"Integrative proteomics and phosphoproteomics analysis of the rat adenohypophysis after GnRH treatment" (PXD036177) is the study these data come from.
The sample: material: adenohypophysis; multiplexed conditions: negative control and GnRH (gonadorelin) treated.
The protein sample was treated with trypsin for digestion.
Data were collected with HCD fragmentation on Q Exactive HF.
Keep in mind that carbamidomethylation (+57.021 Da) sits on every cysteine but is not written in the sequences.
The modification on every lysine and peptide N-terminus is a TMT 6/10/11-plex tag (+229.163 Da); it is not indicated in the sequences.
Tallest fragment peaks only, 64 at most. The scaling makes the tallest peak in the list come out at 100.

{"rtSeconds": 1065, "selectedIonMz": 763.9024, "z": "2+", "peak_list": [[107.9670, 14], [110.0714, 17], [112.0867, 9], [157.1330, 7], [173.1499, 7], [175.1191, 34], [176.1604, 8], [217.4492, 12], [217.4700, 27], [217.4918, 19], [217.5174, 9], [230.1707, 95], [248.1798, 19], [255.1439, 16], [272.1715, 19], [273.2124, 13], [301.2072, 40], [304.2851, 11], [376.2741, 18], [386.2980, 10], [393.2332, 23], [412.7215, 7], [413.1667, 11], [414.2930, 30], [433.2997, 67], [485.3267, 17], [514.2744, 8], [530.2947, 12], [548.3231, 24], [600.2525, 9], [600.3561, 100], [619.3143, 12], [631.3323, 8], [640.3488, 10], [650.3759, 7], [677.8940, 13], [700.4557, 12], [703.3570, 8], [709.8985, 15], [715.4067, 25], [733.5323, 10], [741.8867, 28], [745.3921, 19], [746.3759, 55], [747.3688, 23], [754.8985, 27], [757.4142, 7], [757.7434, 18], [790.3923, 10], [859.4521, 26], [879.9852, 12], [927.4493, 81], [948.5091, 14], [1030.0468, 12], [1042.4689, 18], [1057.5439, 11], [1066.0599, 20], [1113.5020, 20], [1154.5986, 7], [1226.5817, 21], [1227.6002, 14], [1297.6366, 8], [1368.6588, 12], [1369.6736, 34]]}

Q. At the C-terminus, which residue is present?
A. Arginine [R].

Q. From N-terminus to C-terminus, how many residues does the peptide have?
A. The peptide has 12 residues.

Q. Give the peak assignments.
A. Imm-H = 110.0714, Imm-R-17 = 112.0867, y1 = 175.1191, tag ion = 230.1707, y2-17 = 255.1439, y2 = 272.1715, a1 = 273.2124, b1 = 301.2072, a2 = 386.2980, b6(2+) = 412.7215, b2 = 414.2930, b3 = 485.3267, b4 = 600.3561, b10-18(2+) = 619.3143, y6 = 703.3570, precursor-18(2+) = 754.8985, y7 = 790.3923, y8 = 927.4493, y9 = 1042.4689, y10 = 1113.5020, b9 = 1154.5986, y11 = 1226.5817

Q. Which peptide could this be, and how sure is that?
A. ALADHSMAQTPR (confidence 99%)

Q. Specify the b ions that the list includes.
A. b1, b2, b3, b4, b6 and b9.